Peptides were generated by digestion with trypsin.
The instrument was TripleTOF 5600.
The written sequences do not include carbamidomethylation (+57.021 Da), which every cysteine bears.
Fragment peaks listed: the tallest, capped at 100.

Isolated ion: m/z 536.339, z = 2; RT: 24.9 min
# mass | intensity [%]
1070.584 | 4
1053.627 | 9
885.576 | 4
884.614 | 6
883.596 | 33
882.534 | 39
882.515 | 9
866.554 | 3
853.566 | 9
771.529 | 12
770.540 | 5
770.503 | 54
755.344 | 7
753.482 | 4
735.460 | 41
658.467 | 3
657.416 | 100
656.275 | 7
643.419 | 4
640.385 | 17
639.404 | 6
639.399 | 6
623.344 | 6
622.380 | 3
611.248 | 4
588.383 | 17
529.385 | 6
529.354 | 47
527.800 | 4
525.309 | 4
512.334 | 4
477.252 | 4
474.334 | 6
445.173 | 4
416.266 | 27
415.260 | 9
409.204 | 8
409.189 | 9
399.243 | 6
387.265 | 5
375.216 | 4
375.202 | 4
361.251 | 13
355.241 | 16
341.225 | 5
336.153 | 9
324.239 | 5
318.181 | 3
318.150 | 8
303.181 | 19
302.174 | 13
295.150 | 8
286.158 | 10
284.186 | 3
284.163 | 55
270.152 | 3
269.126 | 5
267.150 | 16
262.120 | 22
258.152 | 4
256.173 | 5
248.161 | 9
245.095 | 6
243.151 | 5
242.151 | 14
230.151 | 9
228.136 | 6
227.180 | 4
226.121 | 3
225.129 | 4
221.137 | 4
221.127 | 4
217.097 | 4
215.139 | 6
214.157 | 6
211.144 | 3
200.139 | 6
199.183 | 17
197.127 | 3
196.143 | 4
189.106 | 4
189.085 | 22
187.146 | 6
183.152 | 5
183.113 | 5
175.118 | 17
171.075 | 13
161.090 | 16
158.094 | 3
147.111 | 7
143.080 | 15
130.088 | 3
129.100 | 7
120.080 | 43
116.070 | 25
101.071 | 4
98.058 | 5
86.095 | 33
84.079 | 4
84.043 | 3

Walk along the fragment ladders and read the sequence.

A neutral mass of 1070.663 Da follows from the precursor at m/z 536.339 with charge 2+.

y-ion ladder, read starting at the C-terminus, from H2O plus a proton (19.018):
y1 175.118: +156.100 = R
y2 303.181: +128.063 = Q
y3 416.266: +113.085 = L/I
y4 529.354: +113.088 = L/I
y5 657.416: +128.062 = Q
y6 770.503: +113.087 = L/I
y7 883.596: +113.093 = L/I
Gap between the last y ion and the whole peptide (MH+): 188.07 = a gap that could be G + M, or S + T

The b series is read from the N-terminus and starts from a proton (1.007):
b2 189.085: +188.078 = a gap that could be G + M, or S + T
b3 302.174: +113.089 = L/I
b4 415.260: +113.086 = L/I

Sequence with mass gaps: {188.078}LLQLLQR. Leu and Ile weigh the same, so both are written L.

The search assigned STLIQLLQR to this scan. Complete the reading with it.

188.078 Da is ST, whose residues add up to 188.080.
The peptide's calculated mass is 1070.645 Da.

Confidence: 99%
Labelled peaks: 175.118 [y1] | 303.181 [y2] | 416.266 [y3] | 529.354 [y4] | 657.416 [y5] | 770.503 [y6] | 883.596 [y7] | 189.085 [b2] | 302.174 [b3] | 415.260 [b4] | 158.094 [y1-17] | 286.158 [y2-17] | 399.243 [y3-17] | 512.334 [y4-17] | 640.385 [y5-17] | 753.482 [y6-17] | 866.554 [y7-17] | 171.075 [b2-18] | 284.163 [b3-18] | 525.309 [b5-18] | 639.399 [b6-17] | 161.090 [a2] | 387.265 [a4] | 187.146 [internal TL-28] | 197.127 [internal TL-18] | 199.183 [internal LI-28] | 214.157 [internal IQ-28] | 215.139 [internal TL] | 227.180 [internal LI] | 242.151 [internal IQ] | 355.241 [internal LIQ] | 84.043 [imm. Q-17] | 86.095 [imm. L/I] | 101.071 [imm. Q] | 243.151 [internal IQ 13C] | 884.614 [y7 13C]